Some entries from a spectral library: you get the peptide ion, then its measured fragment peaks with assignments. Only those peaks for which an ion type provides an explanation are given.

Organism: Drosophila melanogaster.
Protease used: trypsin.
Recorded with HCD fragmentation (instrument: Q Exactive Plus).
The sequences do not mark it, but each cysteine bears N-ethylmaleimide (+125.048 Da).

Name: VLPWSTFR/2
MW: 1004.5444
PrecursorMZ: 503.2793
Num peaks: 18
70.066 44 P immonium
72.082 32 V immonium
74.061 2 T immonium
86.097 65 L/I immonium
120.081 13 F immonium
159.092 4 W immonium
175.119 8 y1+
185.165 38 a2+
213.160 13 b2+
256.145 16 internal PW-CO
284.140 13 internal PW
371.172 2 internal PWS
388.198 7 y6-H2O++
397.203 100 y6++
423.234 2 y3+
510.268 33 y4+
696.347 23 y5+
793.399 51 y6+
P(correct): 99%

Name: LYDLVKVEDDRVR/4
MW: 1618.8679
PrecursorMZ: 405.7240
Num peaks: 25
136.076 96 Y immonium
175.119 22 y1+
201.124 27 internal DL-CO
215.648 15 y3++
228.171 4 internal VK
229.119 16 internal DL
249.160 22 a2+
251.103 9 internal YD-CO
273.161 100 y4++
274.187 7 y2+
279.098 20 internal YD
330.676 6 y5++
392.182 17 b3+
395.196 8 y6++
410.239 12 y10+++
430.288 6 y3+
444.731 31 y7++
448.581 28 y11+++
472.240 6 internal KVED
500.267 6 y8-NH3++
502.935 60 y12+++
508.778 76 y8++
558.312 57 y9++
614.854 33 y10++
672.368 36 y11++
P(correct): 99%

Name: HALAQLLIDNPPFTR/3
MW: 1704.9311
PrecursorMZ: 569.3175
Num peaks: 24
120.081 45 F immonium
157.134 13 internal AL-CO
175.119 27 y1+
185.129 13 internal AL
201.123 8 internal ID-CO
209.104 12 b2+
229.118 10 internal ID
261.145 12 b5++
309.174 28 y5++
317.688 9 b6++
322.188 9 b3+
393.225 10 b4+
520.288 27 y4+
521.284 60 b5+
600.315 9 y5-NH3+
606.373 13 a6+
617.341 74 y5+
634.367 100 b6+
731.383 34 y6+
747.453 47 b7+
829.388 8 y7-NH3+
846.411 39 y7+
942.473 10 y8-NH3+
959.498 24 y8+
P(correct): 99%